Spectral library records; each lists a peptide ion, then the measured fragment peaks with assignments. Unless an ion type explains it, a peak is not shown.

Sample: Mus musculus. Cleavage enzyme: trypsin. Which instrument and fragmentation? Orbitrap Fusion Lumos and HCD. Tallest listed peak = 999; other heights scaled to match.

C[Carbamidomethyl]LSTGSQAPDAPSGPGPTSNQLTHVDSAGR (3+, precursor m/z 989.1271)
133.043 : 262 a1
175.119 : 119 y1
213.087 : 276 int(PD)
246.127 : 999 a2
274.122 : 302 b2
284.124 : 352 int(APD)
361.154 : 236 b3
390.210 : 759 y4
505.237 : 412 y5
604.305 : 400 y6
741.365 : 478 y7
818.905 : 141 y16(2+)
842.412 : 578 y8
939.462 : 144 y19(2+)
939.961 : 261 y19(2+) isotope
955.497 : 274 y9
1083.556 : 131 y10
1197.597 : 147 y11
1198.599 : 148 y11 isotope
1284.630 : 198 y12
1285.633 : 278 y12 isotope
1482.732 : 225 y14
1483.732 : 328 y14 isotope
1539.754 : 126 y15
1540.754 : 184 y15 isotope
1636.805 : 139 y16
1693.824 : 111 y17
1694.831 : 140 y17 isotope
Certainty: 0.99

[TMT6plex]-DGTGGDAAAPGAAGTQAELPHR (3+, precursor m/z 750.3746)
155.081 : 174 int(PG)
175.119 : 231 y1
226.119 : 290 int(APG)
297.156 : 100 int(AAPG)
392.204 : 89 y3-17
409.231 : 301 y3
503.263 : 99 b3
522.315 : 180 y4
651.357 : 92 y5
722.394 : 180 y6
732.336 : 999 b6
803.373 : 653 b7
846.415 : 140 a8
850.452 : 125 y7
874.410 : 722 b8
917.452 : 106 a9
945.447 : 571 b9
951.500 : 75 y8
952.503 : 79 y8 isotope
1008.521 : 316 y9
1079.559 : 200 y10
1150.594 : 80 y11
1151.599 : 97 y11 isotope
1207.616 : 178 y12
1208.619 : 205 y12 isotope
1304.669 : 371 y13
1305.672 : 568 y13 isotope
Certainty: 0.99

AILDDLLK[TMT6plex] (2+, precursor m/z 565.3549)
157.134 : 783 a2
185.128 : 328 b2
199.181 : 51 int(IL-28)
201.123 : 107 int(LD-28)
227.176 : 29 int(IL)
229.118 : 148 int(LD)
230.170 : 197 intact tag
231.061 : 24 int(DD)
298.213 : 34 b3
342.203 : 36 int(ILD)
344.146 : 443 int(LDD)
359.250 : 23 y1-17
376.276 : 967 y1
413.240 : 26 b4
457.230 : 59 int(ILDD)
489.360 : 999 y2
510.256 : 22 b5-18
528.267 : 45 b5
602.444 : 453 y3
717.471 : 441 y4
814.487 : 50 y5-18
832.497 : 612 y5
927.571 : 32 y6-18
945.581 : 304 y6
Certainty: 0.99

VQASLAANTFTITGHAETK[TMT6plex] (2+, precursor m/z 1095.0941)
200.103 : 112 int(QA)
211.108 : 91 b2-17
228.134 : 482 b2
230.170 : 195 intact tag
254.150 : 240 int(ASL-18)
269.125 : 141 int(QAS-18)
272.161 : 136 int(ASL)
287.135 : 88 int(QAS)
299.172 : 189 b3
343.198 : 122 int(ASLA)
358.173 : 62 int(AANT)
368.193 : 170 b4-18
376.276 : 239 y1
386.204 : 89 b4
477.323 : 404 y2
552.314 : 65 b6-18
606.366 : 409 y3
677.403 : 706 y4
814.462 : 495 y5
871.483 : 764 y6
954.520 : 88 y7-18
972.531 : 999 y7
1085.615 : 361 y8
1168.652 : 60 y9-18
1186.663 : 471 y9
1333.730 : 375 y10
1434.778 : 202 y11
1530.807 : 64 y12-18
1548.818 : 232 y12
1619.857 : 204 y13
1690.894 : 151 y14
Certainty: 0.99

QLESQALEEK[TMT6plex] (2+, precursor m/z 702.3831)
214.155 : 682 a2
216.098 : 271 int(SQ)
224.139 : 353 b2-18
225.123 : 415 b2-17
230.170 : 606 intact tag
242.150 : 269 b2
287.135 : 155 int(SQA)
353.182 : 215 b3-18
354.166 : 292 b3-17
371.193 : 199 b3
376.276 : 863 y1
440.214 : 152 b4-18
441.198 : 89 b4-17
487.308 : 96 y2-18
505.319 : 885 y2
568.273 : 86 b5-18
616.351 : 200 y3-18
634.361 : 999 y3
640.296 : 111 b6-17
747.445 : 876 y4
818.483 : 763 y5
929.520 : 152 y6-17
946.542 : 115 y6
1033.573 : 270 y7
1162.615 : 114 y8
Certainty: 0.99